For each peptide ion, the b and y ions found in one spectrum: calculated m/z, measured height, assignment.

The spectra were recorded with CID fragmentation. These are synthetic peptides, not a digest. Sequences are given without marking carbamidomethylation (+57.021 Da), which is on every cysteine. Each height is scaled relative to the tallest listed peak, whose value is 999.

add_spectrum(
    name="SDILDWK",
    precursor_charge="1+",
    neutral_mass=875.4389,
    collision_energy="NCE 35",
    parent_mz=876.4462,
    peaks=[(316.150, 120, "b3"), (333.192, 559, "y2"), (429.234, 70, "b4"), (448.219, 220, "y3"), (544.261, 190, "b5"), (561.303, 110, "y4"), (674.387, 999, "y5"), (730.341, 310, "b6"), (789.414, 10, "y6")]
)

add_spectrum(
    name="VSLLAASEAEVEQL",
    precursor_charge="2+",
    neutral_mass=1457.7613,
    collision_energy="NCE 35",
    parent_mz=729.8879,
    peaks=[(260.160, 139, "y2"), (300.192, 35, "b3"), (389.203, 221, "y3"), (413.276, 105, "b4"), (484.313, 174, "b5"), (488.271, 244, "y4"), (555.350, 802, "b6"), (617.314, 360, "y5"), (642.382, 209, "b7"), (688.351, 372, "y6"), (771.425, 256, "b8"), (817.394, 209, "y7"), (842.462, 221, "b9"), (904.426, 999, "y8"), (971.504, 453, "b10"), (975.463, 267, "y9"), (1046.500, 256, "y10"), (1070.573, 720, "b11"), (1159.584, 70, "y11"), (1199.615, 302, "b12"), (1327.674, 81, "b13")]
)

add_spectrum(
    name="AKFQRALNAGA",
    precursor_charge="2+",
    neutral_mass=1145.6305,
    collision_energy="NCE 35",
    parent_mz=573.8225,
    peaks=[(200.139, 132, "b2"), (218.114, 38, "y3"), (332.156, 113, "y4"), (347.208, 75, "b3"), (400.722, 75, "y8^2"), (408.248, 94, "b7^2"), (445.241, 94, "y5"), (465.269, 528, "b8^2"), (474.257, 94, "y9^2"), (475.266, 38, "b4"), (500.788, 999, "b9^2"), (516.278, 94, "y6"), (529.299, 471, "b10^2"), (538.304, 471, "y10^2"), (631.367, 132, "b5"), (672.379, 151, "y7"), (702.405, 151, "b6"), (800.437, 377, "y8"), (815.489, 528, "b7"), (929.532, 189, "b8"), (947.506, 923, "y9"), (1000.569, 38, "b9")]
)

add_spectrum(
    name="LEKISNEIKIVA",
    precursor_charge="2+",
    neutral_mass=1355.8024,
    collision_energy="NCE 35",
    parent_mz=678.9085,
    peaks=[(243.134, 20, "b2"), (371.229, 20, "b3"), (430.302, 50, "y4"), (464.261, 20, "b8^2"), (484.313, 90, "b4"), (528.308, 40, "b9^2"), (543.386, 40, "y5"), (557.845, 130, "y10^2"), (571.345, 90, "b5"), (584.850, 360, "b10^2"), (622.366, 10, "y11^2"), (634.385, 999, "b11^2"), (685.388, 50, "b6"), (786.472, 20, "y7"), (814.430, 40, "b7"), (873.504, 80, "y8"), (927.515, 130, "b8"), (986.588, 50, "y9"), (1055.609, 100, "b9"), (1168.694, 30, "b10")]
)

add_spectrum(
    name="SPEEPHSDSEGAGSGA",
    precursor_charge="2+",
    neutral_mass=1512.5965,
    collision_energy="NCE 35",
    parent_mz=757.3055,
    peaks=[(234.108, 70, "y3"), (291.130, 120, "y4"), (314.135, 90, "b3"), (362.167, 40, "y5"), (419.188, 140, "y6"), (443.177, 320, "b4"), (540.230, 50, "b5"), (548.231, 90, "y7"), (576.726, 70, "b11^2"), (612.244, 220, "b12^2"), (635.263, 180, "y8"), (640.755, 220, "b13^2"), (665.263, 70, "y14^2"), (677.289, 220, "b6"), (684.271, 999, "b14^2"), (712.782, 769, "b15^2"), (713.789, 480, "y15^2"), (837.322, 100, "y10"), (879.348, 250, "b8"), (966.380, 90, "b9"), (974.381, 50, "y11"), (1071.434, 679, "y12"), (1095.422, 410, "b10"), (1152.444, 190, "b11"), (1200.476, 290, "y13"), (1223.481, 749, "b12"), (1280.503, 160, "b13"), (1329.519, 50, "y14")]
)

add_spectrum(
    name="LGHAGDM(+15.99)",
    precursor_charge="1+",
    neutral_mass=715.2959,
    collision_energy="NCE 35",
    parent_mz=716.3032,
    peaks=[(281.080, 30, "y2"), (308.172, 280, "b3"), (338.102, 20, "y3"), (379.209, 440, "b4"), (409.139, 200, "y4"), (436.230, 170, "b5"), (546.198, 999, "y5"), (551.257, 979, "b6"), (603.219, 80, "y6")]
)

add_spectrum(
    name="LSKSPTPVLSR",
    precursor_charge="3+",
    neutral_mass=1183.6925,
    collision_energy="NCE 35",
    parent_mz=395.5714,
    peaks=[(188.121, 10, "y3^2"), (201.123, 30, "b2"), (262.151, 40, "y2"), (286.182, 999, "y5^2"), (307.679, 280, "b6^2"), (356.205, 80, "b7^2"), (375.235, 240, "y3"), (405.740, 90, "b8^2"), (462.282, 40, "b9^2"), (474.303, 70, "y4"), (492.795, 130, "y9^2"), (536.311, 130, "y10^2"), (571.356, 290, "y5"), (614.351, 310, "b6")]
)